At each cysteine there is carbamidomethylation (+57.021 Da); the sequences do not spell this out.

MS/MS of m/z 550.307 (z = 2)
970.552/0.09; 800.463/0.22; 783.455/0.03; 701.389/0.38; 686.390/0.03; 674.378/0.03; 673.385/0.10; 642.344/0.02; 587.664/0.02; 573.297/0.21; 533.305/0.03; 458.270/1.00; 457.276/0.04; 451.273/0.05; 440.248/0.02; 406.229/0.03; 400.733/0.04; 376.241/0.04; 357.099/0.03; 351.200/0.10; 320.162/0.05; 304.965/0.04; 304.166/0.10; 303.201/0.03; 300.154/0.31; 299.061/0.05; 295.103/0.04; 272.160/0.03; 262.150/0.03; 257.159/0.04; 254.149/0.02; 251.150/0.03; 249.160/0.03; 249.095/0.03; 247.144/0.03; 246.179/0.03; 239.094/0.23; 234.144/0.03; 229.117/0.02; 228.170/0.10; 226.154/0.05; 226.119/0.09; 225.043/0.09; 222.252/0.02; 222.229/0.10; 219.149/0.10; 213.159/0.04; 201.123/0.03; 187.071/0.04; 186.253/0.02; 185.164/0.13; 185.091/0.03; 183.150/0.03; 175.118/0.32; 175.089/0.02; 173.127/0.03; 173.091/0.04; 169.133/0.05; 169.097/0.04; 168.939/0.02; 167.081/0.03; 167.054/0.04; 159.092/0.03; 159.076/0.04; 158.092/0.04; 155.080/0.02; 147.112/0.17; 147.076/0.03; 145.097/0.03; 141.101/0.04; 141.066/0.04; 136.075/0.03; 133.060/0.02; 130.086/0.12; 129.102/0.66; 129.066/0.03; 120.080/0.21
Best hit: ADIVKDPVSR [confident, 99%]
Calculated mass: 1098.6033 Da
Explained intensity: 48%
Cleavages seen: 7 of 9
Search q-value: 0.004
Protein's organism: Mus musculus
Precursor neutral mass: 1098.599 Da
Peptide ends: one end was not made by the enzyme
Order taken from the database: A1-D2, P7-V8
Interpreted peaks: 158.092 y(1)-NH3, 159.076 a(2), 175.118 y(1), 185.164 IV-CO internal, 187.071 b(2), 201.123 DI-CO internal, 213.159 IV internal, 228.170 VK internal, 229.117 DI internal, 262.150 y(2), 272.160 a(3), 300.154 b(3), 351.200 y(6) 2+, 400.733 y(7) 2+, 440.248 VKDP internal, 457.276 y(8) 2+, 458.270 y(4), 573.297 y(5), 642.344 b(6), 701.389 y(6), 800.463 y(7)

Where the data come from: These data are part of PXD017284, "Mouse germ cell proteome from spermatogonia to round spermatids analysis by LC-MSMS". Sample: Mus musculus. Recorded for this sample: material: male germ cells; fraction: fraction 5. The protease used was trypsin. The measurements used Q Exactive HF as the mass spectrometer and HCD for fragmentation.